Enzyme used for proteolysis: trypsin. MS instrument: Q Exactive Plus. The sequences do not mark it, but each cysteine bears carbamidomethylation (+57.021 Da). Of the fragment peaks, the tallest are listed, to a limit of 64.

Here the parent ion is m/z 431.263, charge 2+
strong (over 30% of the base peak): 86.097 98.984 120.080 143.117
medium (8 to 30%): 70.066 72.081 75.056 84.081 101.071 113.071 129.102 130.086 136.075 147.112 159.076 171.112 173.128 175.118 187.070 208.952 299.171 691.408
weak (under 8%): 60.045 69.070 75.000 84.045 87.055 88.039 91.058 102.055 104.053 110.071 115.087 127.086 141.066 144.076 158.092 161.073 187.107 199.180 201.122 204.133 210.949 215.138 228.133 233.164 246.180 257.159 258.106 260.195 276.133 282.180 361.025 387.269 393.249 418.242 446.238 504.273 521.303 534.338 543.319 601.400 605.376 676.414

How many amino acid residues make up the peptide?
Length: 8 residues.

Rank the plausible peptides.
1. GIGLQFVK (99%)

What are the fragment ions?
143.12 -> a2 | 86.10 -> imm. L/I | 120.08 -> imm. F | 72.08 -> imm. V | 147.11 -> y1 | 129.10 -> y1-H2O | 171.11 -> b2 | 299.17 -> GLQ internal | 691.41 -> y6 | 84.08 -> imm. K-NH3 | 101.07 -> imm. Q | 130.09 -> y1-NH3 | 446.24 -> GLQF internal | 84.05 -> imm. Q-NH3 | 393.25 -> y3 | 246.18 -> y2 | 228.13 -> b3 | 504.27 -> y4-NH3 | 521.30 -> y4 | 276.13 -> QF internal

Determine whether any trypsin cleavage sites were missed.
There are none.

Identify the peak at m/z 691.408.
m/z 691.408 = y6; the last 6 residues (GLQFVK), charge 1+.

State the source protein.
Uncharacterized protein (PTTT1_LOCUS39090, A0A8J9SSU8), residues 10 to 17.

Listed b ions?
b2 and b3.